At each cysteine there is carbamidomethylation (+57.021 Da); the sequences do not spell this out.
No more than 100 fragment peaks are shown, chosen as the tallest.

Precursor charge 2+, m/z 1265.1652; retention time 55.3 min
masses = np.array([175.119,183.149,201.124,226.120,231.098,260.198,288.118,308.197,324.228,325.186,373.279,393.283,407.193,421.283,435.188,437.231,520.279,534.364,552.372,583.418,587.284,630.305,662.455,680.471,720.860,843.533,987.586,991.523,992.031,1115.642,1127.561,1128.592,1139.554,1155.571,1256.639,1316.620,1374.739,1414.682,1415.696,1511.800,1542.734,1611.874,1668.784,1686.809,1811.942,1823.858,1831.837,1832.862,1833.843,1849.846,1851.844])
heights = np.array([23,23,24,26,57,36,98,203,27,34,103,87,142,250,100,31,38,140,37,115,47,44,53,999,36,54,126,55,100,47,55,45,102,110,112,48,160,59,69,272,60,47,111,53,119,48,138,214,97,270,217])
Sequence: TEGFIGLNSVHCVQGSYPPLLLK
Estimated confidence: 99%
Theoretical neutral mass: 2528.3097 Da | Precursor mass error: +2.4 ppm | Backbone bonds with an ion: 14 of 22 | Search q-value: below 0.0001 | Protein: Serine/threonine-protein kinase haspin (HASPIN, Q8TF76) | Species: Homo sapiens
What each peak is:
b2+	231.098
y2+	260.198
b3+	288.118
int(PPL)	308.197
int(PLL)	324.228
y3+	373.279
a4+	407.193
int(PPLL)	421.283
b4+	435.188
int(PPLLL)	534.364
y5+	583.418
b6-H2O+	587.284
y6+	680.471
y7+	843.533
y9+	987.586
y18++	991.523
y18++ M+1	992.031
y10+	1115.642
b11+	1155.571
parent-NH3++	1256.639
y12+	1374.739
b13+	1414.682
b13+ M+1	1415.696
y13+	1511.800
b14+	1542.734
b16-H2O+	1668.784
b16+	1686.809
y16+	1811.942
b17-H2O+	1831.837
b17+	1849.846

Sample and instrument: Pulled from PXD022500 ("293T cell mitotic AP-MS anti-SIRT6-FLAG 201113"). Species: Homo sapiens. Conditions of this sample: strain: HEK293T; material: cells; treatment: paclitaxel (mitotic arrest); time: mitosis; medium: DMEM with 10% fetal bovine serum; extract: anti-FLAG immunoprecipitation, in-gel digest. Digest: trypsin. Precursors were fragmented using HCD; instrument: Q Exactive HF.